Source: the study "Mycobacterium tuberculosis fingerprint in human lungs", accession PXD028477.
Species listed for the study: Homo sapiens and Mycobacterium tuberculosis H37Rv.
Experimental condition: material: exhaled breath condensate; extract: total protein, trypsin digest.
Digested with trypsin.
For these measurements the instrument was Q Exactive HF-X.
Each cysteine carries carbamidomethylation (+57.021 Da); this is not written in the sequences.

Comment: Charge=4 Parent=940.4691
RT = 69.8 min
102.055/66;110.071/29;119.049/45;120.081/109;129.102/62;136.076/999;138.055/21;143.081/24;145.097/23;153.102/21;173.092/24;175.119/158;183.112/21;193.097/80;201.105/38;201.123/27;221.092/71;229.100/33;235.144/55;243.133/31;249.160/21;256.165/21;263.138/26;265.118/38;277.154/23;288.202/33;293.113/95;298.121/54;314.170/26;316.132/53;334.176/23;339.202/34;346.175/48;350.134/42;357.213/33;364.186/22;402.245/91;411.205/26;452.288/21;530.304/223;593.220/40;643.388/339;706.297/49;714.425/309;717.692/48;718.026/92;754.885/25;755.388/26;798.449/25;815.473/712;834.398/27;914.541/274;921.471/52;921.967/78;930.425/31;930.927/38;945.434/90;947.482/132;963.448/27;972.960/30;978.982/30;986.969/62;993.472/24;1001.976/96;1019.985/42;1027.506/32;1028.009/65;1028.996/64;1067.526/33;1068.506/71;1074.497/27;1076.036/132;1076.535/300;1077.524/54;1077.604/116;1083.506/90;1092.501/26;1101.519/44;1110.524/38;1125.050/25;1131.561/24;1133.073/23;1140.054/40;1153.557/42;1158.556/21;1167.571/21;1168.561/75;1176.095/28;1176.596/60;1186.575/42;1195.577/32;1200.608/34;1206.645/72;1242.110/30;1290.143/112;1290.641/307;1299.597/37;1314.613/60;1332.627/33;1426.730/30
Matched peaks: y(1) +R at 175.119 | y(2) +L at 288.202 | y(3) +N at 402.245 | y(4) +Q at 530.304 | y(5) +L at 643.388 | y(6) +A at 714.425 | y(7) +T at 815.473 | y(8) +V at 914.541 | y(9) +Y at 1077.604 | y(10) +E at 1206.645 | y(12) +GY at 1426.730 | b(6) at 593.220 | b(7) +L at 706.297 | b(8) +K at 834.398 | b(9) +I at 947.482 | b(11) +PS at 1131.561 | b(17)++ at 1028.996 | b(18)++ +Y at 1110.524 | b(20)++ +LG at 1195.577 | y(7)-NH3 at 798.449 | b(10)-NH3 at 1027.506 | b(16)-H2O++ at 963.448 | b(17)-H2O++ at 1019.985 | b(18)-H2O++ at 1101.519 | b(19)-NH3++ at 1158.556 | b(20)-H2O++ at 1186.575 | b(22)-H2O++ at 1332.627 | TA-CO internal at 145.097 | TA internal at 173.092 | VT-H2O internal at 183.112 | GY-CO internal at 193.097 | VT internal at 201.123 | GY internal at 221.092 | YV-CO internal at 235.144 | EL internal at 243.133 | LY-CO internal at 249.160 | YV internal at 263.138 | YE-CO internal at 265.118 | LY internal at 277.154 | YE internal at 293.113 | YLG internal at 334.176 | YVT-H2O internal at 346.175 | GYE internal at 350.134 | YVT internal at 364.186 | imm(E) at 102.055 | imm(F) at 120.081 | imm(Y) at 136.076
Putative peptide: DSADGFLKIPSK(+162.05)MDFELYLGYEYVTALQNLR (high, 85%); anything else (very low, 15%)
Modified residues: a hexose on K12
Chemical formula: C171H260N38O55S
Theoretical neutral mass: 3757.8437 Da
Precursor error: +1.0 ppm
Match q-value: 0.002
Protein's organism: Bos taurus
Stretches of unproven order: D1-F6, P10-S11, K12-L17